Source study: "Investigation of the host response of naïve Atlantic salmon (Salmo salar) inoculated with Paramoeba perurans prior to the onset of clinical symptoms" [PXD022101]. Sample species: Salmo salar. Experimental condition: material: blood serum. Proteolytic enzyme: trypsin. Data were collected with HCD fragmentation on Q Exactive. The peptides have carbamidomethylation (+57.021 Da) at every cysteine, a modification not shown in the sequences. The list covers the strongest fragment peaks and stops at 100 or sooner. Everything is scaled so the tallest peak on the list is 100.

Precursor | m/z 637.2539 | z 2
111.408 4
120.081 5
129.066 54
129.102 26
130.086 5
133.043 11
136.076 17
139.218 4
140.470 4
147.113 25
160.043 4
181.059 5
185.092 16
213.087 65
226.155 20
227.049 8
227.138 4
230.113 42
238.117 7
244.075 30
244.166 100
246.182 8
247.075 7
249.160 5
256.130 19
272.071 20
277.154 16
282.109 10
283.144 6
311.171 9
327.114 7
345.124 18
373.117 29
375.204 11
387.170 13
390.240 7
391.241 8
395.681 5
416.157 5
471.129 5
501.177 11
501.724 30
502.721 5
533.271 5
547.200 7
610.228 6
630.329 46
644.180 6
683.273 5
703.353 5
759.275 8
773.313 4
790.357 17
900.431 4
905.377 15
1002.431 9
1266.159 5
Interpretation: [Gln->pyro-Glu]-QCPDCPSAMPK
P(correct): 99%
Formula: C51H80N14O18S3 | Observed mass: 1272.493 Da | Residues the ladder does not order: Q1-C2, S7-A8
Ion assignments: y_1-H2O = 129.102, y_1-NH3 = 130.086, immonium C(cam) = 133.043, y_1 = 147.113, internal PS = 185.092, internal PD = 213.087, y_2-H2O = 226.155, y_2-NH3 = 227.138, internal PSA-H2O = 238.117, a_2 = 244.075, y_2 = 244.166, internal PSA = 256.130, b_2 = 272.071, internal CPS-H2O = 327.114, internal CPS = 345.124, internal CPD = 373.117, y_3 = 375.204, y_7-NH3++ = 387.170, y_7++ = 395.681, internal CPSA = 416.157, y_9++ = 501.724, y_5 = 533.271, y_6 = 630.329, b_5 = 644.180, y_7 = 790.357, y_8 = 905.377, y_9 = 1002.431